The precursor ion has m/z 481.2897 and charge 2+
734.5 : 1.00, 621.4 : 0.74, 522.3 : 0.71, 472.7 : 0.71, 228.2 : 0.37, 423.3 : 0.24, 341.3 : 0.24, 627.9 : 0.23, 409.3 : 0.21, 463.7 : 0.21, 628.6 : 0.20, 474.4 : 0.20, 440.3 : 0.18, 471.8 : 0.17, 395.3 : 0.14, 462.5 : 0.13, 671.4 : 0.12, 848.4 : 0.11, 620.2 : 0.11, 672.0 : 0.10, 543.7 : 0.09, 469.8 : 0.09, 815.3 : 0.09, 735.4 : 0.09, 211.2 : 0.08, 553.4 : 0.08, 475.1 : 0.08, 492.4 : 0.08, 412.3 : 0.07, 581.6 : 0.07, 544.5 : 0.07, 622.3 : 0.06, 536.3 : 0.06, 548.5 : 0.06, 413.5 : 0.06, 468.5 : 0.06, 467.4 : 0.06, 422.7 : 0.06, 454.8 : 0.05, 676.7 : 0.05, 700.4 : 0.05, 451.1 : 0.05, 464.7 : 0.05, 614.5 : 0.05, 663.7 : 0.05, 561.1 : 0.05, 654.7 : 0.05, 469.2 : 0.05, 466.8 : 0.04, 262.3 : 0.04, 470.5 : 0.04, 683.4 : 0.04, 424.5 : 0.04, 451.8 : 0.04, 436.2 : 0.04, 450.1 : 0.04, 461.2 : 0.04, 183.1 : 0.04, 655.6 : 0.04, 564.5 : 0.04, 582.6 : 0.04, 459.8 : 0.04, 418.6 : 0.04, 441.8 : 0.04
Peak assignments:
b2-NH3	211.2
b2	228.2
b3	341.3
y3	409.3
a4	412.3
b4-NH3	423.3
b4	440.3
precursor-H2O^2+	472.7
y4	522.3
b5	553.4
y5	621.4
y5 isotope	622.3
b6-NH3	683.4
b6	700.4
y6	734.5
y6 isotope	735.4
y7	848.4
Peptide call: LNLVLFDK - very strong, 99%
Modifications: none
Precursor error: +0.4 ppm
Share of listed intensity explained: 58%
Backbone bonds with an ion: 6 of 7
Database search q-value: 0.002
Precursor neutral mass: 960.565 Da

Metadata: Proteins were subjected to digestion with trypsin. Fragment m/z values are accurate only to about 0.5.